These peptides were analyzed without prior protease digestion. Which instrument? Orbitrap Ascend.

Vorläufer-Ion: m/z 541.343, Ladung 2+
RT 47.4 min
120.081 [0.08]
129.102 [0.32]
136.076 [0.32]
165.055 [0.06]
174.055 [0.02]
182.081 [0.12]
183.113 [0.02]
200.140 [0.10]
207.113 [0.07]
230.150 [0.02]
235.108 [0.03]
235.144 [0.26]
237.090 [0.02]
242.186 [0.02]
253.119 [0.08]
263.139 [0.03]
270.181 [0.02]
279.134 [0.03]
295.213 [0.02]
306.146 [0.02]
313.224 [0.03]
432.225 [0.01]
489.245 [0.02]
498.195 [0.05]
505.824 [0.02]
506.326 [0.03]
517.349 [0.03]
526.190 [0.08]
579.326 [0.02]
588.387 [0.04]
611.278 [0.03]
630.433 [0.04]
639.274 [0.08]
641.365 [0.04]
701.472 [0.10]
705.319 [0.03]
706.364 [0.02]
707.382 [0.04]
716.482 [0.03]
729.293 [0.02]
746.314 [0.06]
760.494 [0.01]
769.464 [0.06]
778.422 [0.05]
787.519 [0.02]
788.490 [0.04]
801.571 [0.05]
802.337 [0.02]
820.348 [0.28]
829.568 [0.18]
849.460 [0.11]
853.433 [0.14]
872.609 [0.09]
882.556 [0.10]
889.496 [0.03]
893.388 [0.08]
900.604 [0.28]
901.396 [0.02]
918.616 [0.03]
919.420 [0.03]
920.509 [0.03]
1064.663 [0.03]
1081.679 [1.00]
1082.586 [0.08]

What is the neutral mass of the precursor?
1080.671 Da, from (m/z − 1.00728) × 2.

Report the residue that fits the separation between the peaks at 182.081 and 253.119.
They sit 71.038 apart, and that matches alanine (A) (residue mass 71.037).

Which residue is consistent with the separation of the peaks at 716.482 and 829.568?
A gap of 113.086 fits leucine or isoleucine (L/I), residue mass 113.084.

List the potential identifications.
AKLKKFIAY
Est. probability: 99%

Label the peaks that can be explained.
182.081: y1+; 253.119: y2+; 641.365: y5+; 769.464: y6+; 505.824: y8++; 200.140: b2+; 313.224: b3+; 716.482: b6+; 829.568: b7+; 900.604: b8+; 183.113: b2-NH3+; 295.213: b3-H2O+; 801.571: a7+; 872.609: a8+; 1081.679: precursor+; 517.349: internal LKKF; 120.081: immonium F; 136.076: immonium Y
Probably co-isolated: YAAAQLRQY, charge 2, m/z 542.28; its peaks: 235.108: b2+; 306.146: b3+; 579.326: y4+; 707.382: y5+; 778.422: y6+; 849.460: y7+